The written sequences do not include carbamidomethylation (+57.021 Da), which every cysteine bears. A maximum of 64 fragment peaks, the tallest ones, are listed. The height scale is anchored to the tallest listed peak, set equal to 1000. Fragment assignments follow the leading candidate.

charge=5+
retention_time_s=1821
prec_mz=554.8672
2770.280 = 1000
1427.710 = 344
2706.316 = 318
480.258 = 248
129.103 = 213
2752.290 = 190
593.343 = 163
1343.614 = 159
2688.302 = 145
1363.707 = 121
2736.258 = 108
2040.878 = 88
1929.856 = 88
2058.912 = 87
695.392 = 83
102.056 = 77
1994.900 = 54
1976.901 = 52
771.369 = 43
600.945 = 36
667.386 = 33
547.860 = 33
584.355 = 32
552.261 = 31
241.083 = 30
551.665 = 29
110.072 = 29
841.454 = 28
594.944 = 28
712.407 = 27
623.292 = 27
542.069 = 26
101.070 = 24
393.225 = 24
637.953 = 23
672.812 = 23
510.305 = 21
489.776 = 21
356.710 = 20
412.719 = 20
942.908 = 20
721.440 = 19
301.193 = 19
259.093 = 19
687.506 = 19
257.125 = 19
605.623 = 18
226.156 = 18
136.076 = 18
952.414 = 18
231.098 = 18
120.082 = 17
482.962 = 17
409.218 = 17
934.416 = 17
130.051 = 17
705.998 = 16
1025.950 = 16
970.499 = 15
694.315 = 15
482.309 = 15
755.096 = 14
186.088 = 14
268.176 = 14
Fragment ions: 393.225 = y3, 480.258 = y4, 593.343 = y5, 721.440 = y6, 1427.710 = y12, 600.945 = y15^3, 1929.856 = y16, 2058.912 = y17, 584.355 = b5, 712.407 = b6, 356.710 = b6^2, 841.454 = b7, 970.499 = b8, 1343.614 = b11, 1363.707 = y12-CH4SO, 1994.900 = y17-CH4SO, 268.176 = b2-NH3, 510.305 = b4-NH3, 695.392 = b6-NH3, 412.719 = b7-NH3^2, 542.069 = parent-CH4SO^5, 101.070 = imm. Q, 102.056 = imm. E, 120.082 = imm. F
Candidates, best first:
1. KRLEGQEEEEDNRDSSM(ox)KLSFRA [0.90]
Formula: C112H184N36O44S
Precursor error: +0.3 ppm
Matched intensity: 38%
Cleavages seen: 9 of 22
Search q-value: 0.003
From protein: Chromogranin-A (CHGA, P10645)
Protein's organism: Homo sapiens
Measured neutral mass: 2769.300 Da
Residues the ladder does not order: K1-G5, E9-D11, N12-M17, F21-A23

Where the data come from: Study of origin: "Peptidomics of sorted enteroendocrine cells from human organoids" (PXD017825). Sample from Homo sapiens. Conditions of this sample: strain: hGLU-Venus ileal organoid line; material: FACS-sorted cells from ileal organoids; genotype: Venus knock-in at proglucagon locus; extract: peptide extract (acetonitrile precipitation, SPE, reduced and alkylated). The analysis was done without digesting the sample with a protease. Spectrometer: Q Exactive.